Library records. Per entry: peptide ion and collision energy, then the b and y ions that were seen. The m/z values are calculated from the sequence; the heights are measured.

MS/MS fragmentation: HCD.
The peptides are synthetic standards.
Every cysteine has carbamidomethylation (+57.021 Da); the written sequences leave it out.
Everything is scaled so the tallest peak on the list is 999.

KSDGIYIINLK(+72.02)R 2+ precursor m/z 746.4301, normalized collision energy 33
175.119 173 y1
216.134 60 b2
331.161 136 b3
375.235 49 y2
388.183 32 b4
488.319 57 y3
501.267 143 b5
602.362 212 y4
664.330 87 b6
715.446 381 y5
777.414 83 b7
828.530 388 y6
890.498 26 b8
991.594 999 y7
1004.541 24 b9
1104.678 103 y8
1117.625 16 b10
1161.699 382 y9
1276.726 317 y10
1317.741 16 b11
1363.758 532 y11

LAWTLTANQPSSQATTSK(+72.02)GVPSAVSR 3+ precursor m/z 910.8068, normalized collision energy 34
175.119 220 y1
185.128 42 b2
262.151 102 y2
308.674 27 y6(2+)
371.208 32 b3
432.257 26 y4
472.255 67 b4
519.289 30 y5
616.341 999 y6
715.410 82 y7
772.431 598 y8
972.547 168 y9
999.526 72 b9
1059.579 215 y10
1160.627 160 y11
1261.675 152 y12
1278.651 28 b25(2+)
1332.712 63 y13
1731.887 53 y17

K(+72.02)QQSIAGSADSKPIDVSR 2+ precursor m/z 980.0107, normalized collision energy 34
175.119 138 y1
262.151 103 y2
329.182 790 b2
361.219 527 y3
457.241 350 b3
476.246 148 y4
544.273 220 b4
651.836 39 y13(2+)
686.383 786 y6
708.378 22 y14(2+)
728.394 51 b6
751.894 30 y15(2+)
814.478 105 y7
815.923 32 y16(2+)
901.510 694 y8
1016.537 178 y9
1087.574 172 y10
1174.606 208 y11
1231.628 688 y12
1302.665 999 y13
1415.749 177 y14
1483.775 24 b14
1502.781 263 y15
1598.802 30 b15
1630.839 141 y16

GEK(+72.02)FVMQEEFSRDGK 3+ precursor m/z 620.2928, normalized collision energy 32
147.113 729 y1
187.071 559 b2
194.097 38 b3(2+)
204.134 890 y2
319.161 142 y3
387.187 999 b3
419.706 29 y7(2+)
475.262 114 y4
484.228 33 y8(2+)
534.256 131 b4
548.257 295 y9(2+)
562.294 266 y5
613.777 609 y10(2+)
633.324 177 b5
663.311 880 y11(2+)
709.363 581 y6
736.846 621 y12(2+)
836.904 453 y13(2+)
838.405 281 y7
967.448 349 y8
1095.506 475 y9
1226.547 390 y10
1325.615 25 y11
1472.684 10 y12

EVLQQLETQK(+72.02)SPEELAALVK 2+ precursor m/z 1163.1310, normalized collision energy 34
147.113 325 y1
229.118 582 b2
246.181 199 y2
342.202 169 b3
359.265 182 y3
430.302 340 y4
470.261 192 b4
501.340 302 y5
598.320 191 b5
614.424 181 y6
711.404 182 b6
743.466 98 y7
969.562 999 y9
1056.594 718 y10
1256.710 550 y11
1384.768 130 y12
1485.816 411 y13
1614.859 334 y14
1727.943 167 y15

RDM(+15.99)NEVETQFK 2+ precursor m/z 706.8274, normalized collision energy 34
147.113 663 y1
272.135 157 b2
294.181 999 y2
331.632 203 b5(2+)
381.166 110 b6(2+)
419.171 29 b3
422.240 110 y3
445.687 87 b7(2+)
496.211 123 b8(2+)
523.287 339 y4
533.214 53 b4
560.240 22 b9(2+)
652.330 132 y5
662.256 492 b5
751.398 65 y6
761.325 512 b6
890.367 726 b7
991.415 286 b8
994.484 31 y8
1119.474 625 b9
1141.519 24 y9
1266.542 169 b10

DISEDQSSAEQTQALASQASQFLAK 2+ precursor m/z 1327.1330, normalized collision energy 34
147.113 317 y1
331.234 362 y3
693.393 561 y6
979.521 999 y9
1050.558 879 y10
1163.642 543 y11
1234.679 771 y12

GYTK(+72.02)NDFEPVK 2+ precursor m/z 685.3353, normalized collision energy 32
147.113 999 y1
221.092 500 b2
246.181 238 y2
322.140 104 b3
343.234 602 y3
472.277 119 y4
514.222 28 b8(2+)
524.769 11 y8(2+)
575.293 9 y9(2+)
619.345 185 y5
734.372 129 y6
848.415 295 y7
1048.531 291 y8
1149.579 222 y9
1223.558 59 b10